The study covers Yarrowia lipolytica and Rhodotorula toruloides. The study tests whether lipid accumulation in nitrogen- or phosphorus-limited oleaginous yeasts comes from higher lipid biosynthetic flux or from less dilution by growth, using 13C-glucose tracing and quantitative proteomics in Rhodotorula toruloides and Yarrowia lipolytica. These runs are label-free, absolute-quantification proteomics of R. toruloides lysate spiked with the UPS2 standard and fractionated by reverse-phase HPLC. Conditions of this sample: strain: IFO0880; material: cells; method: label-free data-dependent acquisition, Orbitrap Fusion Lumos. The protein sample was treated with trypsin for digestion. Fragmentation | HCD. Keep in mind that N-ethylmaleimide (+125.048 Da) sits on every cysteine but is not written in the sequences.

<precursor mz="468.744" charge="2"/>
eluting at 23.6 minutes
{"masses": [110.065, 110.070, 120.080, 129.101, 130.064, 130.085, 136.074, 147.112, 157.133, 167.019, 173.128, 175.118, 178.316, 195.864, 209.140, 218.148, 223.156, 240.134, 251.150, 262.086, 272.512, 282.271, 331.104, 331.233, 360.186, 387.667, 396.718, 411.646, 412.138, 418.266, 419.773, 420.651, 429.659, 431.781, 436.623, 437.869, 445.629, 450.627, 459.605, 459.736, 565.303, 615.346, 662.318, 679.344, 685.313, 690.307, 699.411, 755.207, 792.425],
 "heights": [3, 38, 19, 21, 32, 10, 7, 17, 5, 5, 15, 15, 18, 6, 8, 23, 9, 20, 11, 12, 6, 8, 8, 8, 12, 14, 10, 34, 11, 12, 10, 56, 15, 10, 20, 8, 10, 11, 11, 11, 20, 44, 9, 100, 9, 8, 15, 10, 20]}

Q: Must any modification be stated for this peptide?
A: Yes, report oxidation on M5.

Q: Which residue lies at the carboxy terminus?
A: Lysine, K.

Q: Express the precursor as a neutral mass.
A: Mass (neutral) 935.473 Da, computed as (m/z − 1.00728) × 2.

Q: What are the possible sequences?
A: GSINM[+15.9949]SIAK
Assignment confidence: 0.99

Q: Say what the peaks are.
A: {"y6": 679.344, "y6-CH4SO": 615.346, "y2": 218.148, "y1-H2O": 129.101, "b3-H2O": 240.134, "y5": 565.303, "y7": 792.425, "y1": 147.112, "y4": 418.266, "precursor-H2O++": 459.736, "y1-NH3": 130.085, "y7++": 396.718, "y6-NH3": 662.318, "y3": 331.233}

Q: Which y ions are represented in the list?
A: y1, y2, y3, y4, y5, y6 and y7.